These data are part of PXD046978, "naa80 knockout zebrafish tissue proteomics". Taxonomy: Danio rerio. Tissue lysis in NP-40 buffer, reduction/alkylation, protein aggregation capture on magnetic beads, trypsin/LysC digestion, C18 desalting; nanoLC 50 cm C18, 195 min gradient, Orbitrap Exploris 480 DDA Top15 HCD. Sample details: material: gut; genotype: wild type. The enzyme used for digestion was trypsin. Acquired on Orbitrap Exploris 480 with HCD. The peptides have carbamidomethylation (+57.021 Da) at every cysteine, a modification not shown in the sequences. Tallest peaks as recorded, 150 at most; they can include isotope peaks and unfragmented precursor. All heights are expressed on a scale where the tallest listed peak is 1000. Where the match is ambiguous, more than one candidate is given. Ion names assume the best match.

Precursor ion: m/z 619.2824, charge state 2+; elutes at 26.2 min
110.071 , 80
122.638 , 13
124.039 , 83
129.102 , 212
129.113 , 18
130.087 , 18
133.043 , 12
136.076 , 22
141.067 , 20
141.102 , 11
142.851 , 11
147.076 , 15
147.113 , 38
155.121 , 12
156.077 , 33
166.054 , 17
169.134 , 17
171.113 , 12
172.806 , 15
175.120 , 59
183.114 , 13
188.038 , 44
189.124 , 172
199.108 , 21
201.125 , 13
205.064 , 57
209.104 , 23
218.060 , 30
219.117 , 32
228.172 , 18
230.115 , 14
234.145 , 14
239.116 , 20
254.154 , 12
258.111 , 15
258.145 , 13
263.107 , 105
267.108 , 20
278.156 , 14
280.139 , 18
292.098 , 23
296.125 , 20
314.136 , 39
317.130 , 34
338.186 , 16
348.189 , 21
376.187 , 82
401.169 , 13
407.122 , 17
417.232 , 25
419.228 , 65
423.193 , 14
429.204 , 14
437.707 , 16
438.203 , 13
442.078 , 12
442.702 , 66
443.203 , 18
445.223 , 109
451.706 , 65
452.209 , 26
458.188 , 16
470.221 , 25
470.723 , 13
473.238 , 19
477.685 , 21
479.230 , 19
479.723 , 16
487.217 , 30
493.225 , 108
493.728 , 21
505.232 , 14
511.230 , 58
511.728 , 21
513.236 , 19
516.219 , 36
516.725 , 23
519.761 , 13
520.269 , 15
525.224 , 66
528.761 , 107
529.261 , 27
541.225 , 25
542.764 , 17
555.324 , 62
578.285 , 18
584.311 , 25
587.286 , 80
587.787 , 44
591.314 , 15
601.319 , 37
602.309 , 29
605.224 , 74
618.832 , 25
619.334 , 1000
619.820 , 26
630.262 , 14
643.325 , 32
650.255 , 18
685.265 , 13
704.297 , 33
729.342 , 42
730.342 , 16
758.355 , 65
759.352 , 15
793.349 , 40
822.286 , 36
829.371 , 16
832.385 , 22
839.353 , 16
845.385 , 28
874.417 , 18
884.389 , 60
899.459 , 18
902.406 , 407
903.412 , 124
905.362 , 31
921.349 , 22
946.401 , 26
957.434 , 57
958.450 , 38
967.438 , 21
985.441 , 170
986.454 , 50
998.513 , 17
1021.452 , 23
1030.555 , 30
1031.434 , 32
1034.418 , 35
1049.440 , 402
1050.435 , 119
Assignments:
- y_2 +VA, 189.124
- b_2 +KV, 228.172
- b_4 +GC, 445.223
- b_6 +PT, 643.325
- b_7 +D, 758.355
- b_8 +S, 845.385
- b_8++, 423.193
- b_9 +G, 902.406
- b_9++, 451.706
- b_10 +M[+15.9949], 1049.440
- b_10++, 525.224
- y_2-H2O, 171.113
- y_8-CH4SO, 729.342
- y_10-CH4SO, 946.401
- b_9-H2O, 884.389
- b_9-H2O++, 442.702
- b_10-CH4SO, 985.441
- b_10-H2O, 1031.434
- b_10-H2O++, 516.219
- a_4, 417.232
- a_9, 874.417
- a_10, 1021.452
- precursor-CH4SO++, 587.286
- int(SGM[+15.9949]), 292.098
- int(PTD-H2O), 296.125
- int(PTD), 314.136
- int(VGC), 317.130
- int(PTDS), 401.169
- int(DSGM[+15.9949]), 407.122
- int(PTDSG), 458.188
- int(PTDSGM[+15.9949]), 605.224
- imm(C(cam)), 133.043
- b_9-H2O++ M+1, 443.203
- b_9++ M+1, 452.209
- b_10-H2O++ M+1, 516.725
- precursor-CH4SO++ M+1, 587.787
- y_8-CH4SO M+1, 730.342
- b_7 M+1, 759.352
- b_9 M+1, 903.412
- b_10 M+1, 1050.435
Candidate: KVGCPTDSGM[+15.9949]VA (99%)
Elemental formula: C49H84N14O19S2
Calculated monoisotopic mass: 1236.5479 Da
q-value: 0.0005
Organism: Danio rerio
Termini: one end was not made by the enzyme
Stretches of unproven order: K1-V2, G3-C4, P5-T6, V11-A12